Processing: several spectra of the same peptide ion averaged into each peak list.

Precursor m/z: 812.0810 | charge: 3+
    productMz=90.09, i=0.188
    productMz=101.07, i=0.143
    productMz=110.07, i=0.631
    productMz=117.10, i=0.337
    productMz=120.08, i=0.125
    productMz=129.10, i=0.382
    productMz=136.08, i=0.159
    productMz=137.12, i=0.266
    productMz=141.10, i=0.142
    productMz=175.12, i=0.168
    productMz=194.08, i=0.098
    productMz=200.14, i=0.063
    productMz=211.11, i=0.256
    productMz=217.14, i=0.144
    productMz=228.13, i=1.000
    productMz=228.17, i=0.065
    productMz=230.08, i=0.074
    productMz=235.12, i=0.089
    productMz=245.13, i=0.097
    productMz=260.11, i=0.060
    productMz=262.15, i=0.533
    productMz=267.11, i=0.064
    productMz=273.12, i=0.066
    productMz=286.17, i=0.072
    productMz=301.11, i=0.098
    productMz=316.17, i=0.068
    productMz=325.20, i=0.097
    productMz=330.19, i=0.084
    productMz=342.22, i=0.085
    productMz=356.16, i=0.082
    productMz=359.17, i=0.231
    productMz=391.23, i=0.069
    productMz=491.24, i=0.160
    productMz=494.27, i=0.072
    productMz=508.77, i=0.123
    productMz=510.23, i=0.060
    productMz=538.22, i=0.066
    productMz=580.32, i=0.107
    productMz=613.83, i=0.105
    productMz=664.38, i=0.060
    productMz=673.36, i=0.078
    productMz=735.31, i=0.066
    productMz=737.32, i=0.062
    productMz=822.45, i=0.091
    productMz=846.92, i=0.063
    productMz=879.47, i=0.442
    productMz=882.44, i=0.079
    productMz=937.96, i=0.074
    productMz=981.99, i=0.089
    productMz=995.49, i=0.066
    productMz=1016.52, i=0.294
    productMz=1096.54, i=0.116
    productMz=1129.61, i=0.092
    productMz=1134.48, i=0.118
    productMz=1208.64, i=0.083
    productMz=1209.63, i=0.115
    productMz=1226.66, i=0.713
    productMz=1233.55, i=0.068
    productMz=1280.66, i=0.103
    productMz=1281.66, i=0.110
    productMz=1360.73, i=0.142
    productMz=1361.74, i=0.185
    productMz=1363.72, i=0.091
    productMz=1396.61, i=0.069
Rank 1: VQMLAQAAEEHPLHGGTGIAHTR[+10.0083], 99%
Mods: a heavy SILAC label on R23
Calculated monoisotopic mass: 2433.2211 Da
Intensity explained: 55%
Bonds covered: 14 of 22
Annotated peaks: 286.17 (y2); 494.27 (y4); 664.38 (y6); 822.45 (y8); 879.47 (y9); 1016.52 (y10); 508.77 (y10++); 1129.61 (y11); 1226.66 (y12); 613.83 (y12++); 1363.72 (y13); 846.92 (y16++); 882.44 (y17++); 981.99 (y19++); 228.13 (b2); 359.17 (b3); 1208.64 (y12-H2O); 1209.63 (y12-NH3); 673.36 (y13-H2O++); 937.96 (y18-NH3++); 211.11 (b2-NH3); 200.14 (a2); 217.14 (internal ML-CO); 235.12 (internal HP); 245.13 (internal ML); 260.11 (internal QM); 267.11 (internal EH); 273.12 (internal GGTG); 316.17 (internal MLA); 101.07 (imm Q); 110.07 (imm H)

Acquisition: Sample organism: Escherichia coli. Fragmentation type: HCD.